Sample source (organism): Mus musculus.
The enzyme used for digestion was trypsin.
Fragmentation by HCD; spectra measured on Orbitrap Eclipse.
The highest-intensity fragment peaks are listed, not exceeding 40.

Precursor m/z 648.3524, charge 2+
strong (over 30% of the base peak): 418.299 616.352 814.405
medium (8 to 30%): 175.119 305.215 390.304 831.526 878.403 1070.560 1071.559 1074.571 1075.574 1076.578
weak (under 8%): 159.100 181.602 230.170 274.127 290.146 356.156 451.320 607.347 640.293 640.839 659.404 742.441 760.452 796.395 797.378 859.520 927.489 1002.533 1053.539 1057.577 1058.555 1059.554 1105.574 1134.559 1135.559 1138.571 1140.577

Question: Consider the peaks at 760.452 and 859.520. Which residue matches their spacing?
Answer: The difference is 99.068, which corresponds to valine (V), residue mass 99.068.

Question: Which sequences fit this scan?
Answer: (+304.21)-LPSGTVM(+15.99)DR
Assignment confidence: 0.99
Close rivals: none found

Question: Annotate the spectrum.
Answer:
175.12,y1
290.15,y2
878.40,y8
418.30,b1
659.40,b4
760.45,b5
859.52,b6
814.41,y8-CH4SO
742.44,b5-H2O
390.30,a1
831.53,a6
616.35,precursor-CH4SO^2+
305.22,intact tag

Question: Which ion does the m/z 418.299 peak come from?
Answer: The ion b1 accounts for m/z 418.299: the first residue (L), charge 1+.